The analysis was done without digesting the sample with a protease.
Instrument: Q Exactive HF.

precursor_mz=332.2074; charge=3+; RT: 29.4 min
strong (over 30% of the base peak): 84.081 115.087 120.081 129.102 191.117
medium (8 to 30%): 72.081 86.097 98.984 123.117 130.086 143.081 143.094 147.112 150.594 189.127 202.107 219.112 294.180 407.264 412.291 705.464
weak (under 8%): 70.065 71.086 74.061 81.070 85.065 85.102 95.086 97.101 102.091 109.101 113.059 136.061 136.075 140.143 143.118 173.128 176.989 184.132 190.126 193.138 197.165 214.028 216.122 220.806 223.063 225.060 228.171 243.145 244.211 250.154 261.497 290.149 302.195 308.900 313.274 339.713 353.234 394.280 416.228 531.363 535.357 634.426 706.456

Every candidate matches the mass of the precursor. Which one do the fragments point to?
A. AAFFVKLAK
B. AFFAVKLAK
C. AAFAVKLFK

C
b and y ions matched to peaks: 6 for A, 3 for B and 10 for C.

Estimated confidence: confident
Identified fragments:
ion	m/z
immonium V	72.081
y1(2+)	74.061
immonium K-NH3	84.081
immonium L/I	86.097
a2	115.087
immonium F	120.081
y1-H2O	129.102
y1-NH3	130.086
b2	143.081
y1	147.112
b3	290.149
y2	294.180
y6(2+)	353.234
y3	407.264
AVKL internal	412.291
y4	535.357
y5	634.426
y6	705.464